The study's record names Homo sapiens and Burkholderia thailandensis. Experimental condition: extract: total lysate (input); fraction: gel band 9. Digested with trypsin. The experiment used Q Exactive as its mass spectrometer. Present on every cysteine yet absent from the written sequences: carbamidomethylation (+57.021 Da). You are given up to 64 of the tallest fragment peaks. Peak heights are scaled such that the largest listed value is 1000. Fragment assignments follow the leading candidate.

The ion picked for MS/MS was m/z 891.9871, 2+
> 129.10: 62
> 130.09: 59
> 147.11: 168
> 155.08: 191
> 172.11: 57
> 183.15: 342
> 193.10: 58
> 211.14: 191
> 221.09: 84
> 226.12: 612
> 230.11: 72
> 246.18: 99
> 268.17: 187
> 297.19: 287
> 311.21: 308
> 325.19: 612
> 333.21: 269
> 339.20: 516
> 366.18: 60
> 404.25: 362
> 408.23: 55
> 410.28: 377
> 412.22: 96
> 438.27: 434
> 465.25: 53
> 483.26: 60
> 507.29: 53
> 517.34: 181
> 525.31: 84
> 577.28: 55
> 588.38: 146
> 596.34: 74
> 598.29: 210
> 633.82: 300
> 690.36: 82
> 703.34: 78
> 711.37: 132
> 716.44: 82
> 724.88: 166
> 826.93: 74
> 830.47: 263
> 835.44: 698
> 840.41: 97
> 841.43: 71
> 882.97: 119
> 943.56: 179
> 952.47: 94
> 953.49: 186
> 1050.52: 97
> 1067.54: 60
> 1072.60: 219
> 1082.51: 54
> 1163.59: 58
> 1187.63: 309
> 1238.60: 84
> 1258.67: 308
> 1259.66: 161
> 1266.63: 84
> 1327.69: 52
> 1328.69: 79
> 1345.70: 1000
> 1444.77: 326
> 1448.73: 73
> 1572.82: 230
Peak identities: 147.11 (y1 +K), 246.18 (y2 +V), 333.21 (y3 +S), 404.25 (y4 +A), 517.34 (y5 +L), 588.38 (y6 +A), 716.44 (y7 +Q), 830.47 (y8 +N), 943.56 (y9 +L), 1072.60 (y10 +E), 1187.63 (y11 +D), 1258.67 (y12 +A), 1345.70 (y13 +S), 1444.77 (y14 +V), 1572.82 (y16 +GA), 835.44 (y17 2+ +P), 211.14 (b2 +LP), 268.17 (b3 +G), 339.20 (b4 +A), 438.27 (b5 +V), 525.31 (b6 +S), 596.34 (b7 +A), 711.37 (b8 +D), 840.41 (b9 +E), 953.49 (b10 +L), 1067.54 (b11 +N), 1266.63 (b13 +QA), 129.10 (y1-H2O), 130.09 (y1-NH3), 1327.69 (y13-H2O), 1328.69 (y13-NH3), 826.93 (y17-NH3 2+), 507.29 (b6-H2O), 1050.52 (b11-NH3), 183.15 (a2), 311.21 (a4), 410.28 (a5), 882.97 (p-H2O 2+), 155.08 (PG internal), 226.12 (PGA internal), 325.19 (PGAV internal), 412.22 (PGAVS internal), 483.26 (PGAVSA internal)
Proposed sequence: LPGAVSADELNQALASVK
Estimated confidence: secure
Mass error: +4.1 ppm | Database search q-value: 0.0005 | Organism: Burkholderia thailandensis | Order not shown by the fragments: none